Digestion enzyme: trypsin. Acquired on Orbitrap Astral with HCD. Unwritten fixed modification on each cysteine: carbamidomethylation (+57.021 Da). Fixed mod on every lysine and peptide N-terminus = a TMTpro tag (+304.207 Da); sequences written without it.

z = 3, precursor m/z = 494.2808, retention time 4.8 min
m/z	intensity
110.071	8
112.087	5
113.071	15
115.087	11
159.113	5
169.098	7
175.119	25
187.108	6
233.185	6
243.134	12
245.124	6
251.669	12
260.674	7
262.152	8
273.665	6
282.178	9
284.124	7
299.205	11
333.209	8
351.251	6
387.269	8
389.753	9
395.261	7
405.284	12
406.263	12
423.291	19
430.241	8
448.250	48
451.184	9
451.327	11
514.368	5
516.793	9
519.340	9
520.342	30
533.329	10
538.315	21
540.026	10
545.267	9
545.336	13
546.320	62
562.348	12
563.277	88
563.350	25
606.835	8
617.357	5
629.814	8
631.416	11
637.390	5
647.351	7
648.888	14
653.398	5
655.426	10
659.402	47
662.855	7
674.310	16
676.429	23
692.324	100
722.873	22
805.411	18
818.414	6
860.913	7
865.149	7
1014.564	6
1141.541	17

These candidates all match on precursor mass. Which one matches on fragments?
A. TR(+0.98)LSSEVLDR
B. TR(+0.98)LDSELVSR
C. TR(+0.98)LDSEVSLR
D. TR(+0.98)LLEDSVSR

It's D: TR(+0.98)LLEDSVSR.

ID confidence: fairly high, 90%
Annotation:
| m/z | ion |
|---|---|
| 112.087 | immonium R-NH3 |
| 159.113 | int. SV-CO |
| 169.098 | int. SV-H2O |
| 175.119 | y1 |
| 187.108 | int. SV |
| 243.134 | int. LE |
| 245.124 | y2-NH3 |
| 262.152 | y2 |
| 273.665 | b2-NH3++ |
| 282.178 | b2++ |
| 395.261 | b4++ |
| 406.263 | b1 |
| 430.241 | y4-H2O |
| 448.250 | y4 |
| 545.267 | y5-H2O |
| 545.336 | b2-H2O |
| 546.320 | b2-NH3 |
| 563.277 | y5 |
| 563.350 | b2 |
| 659.402 | b3-NH3 |
| 674.310 | y6-H2O |
| 676.429 | b3 |
| 692.324 | y6 |
| 805.411 | y7 |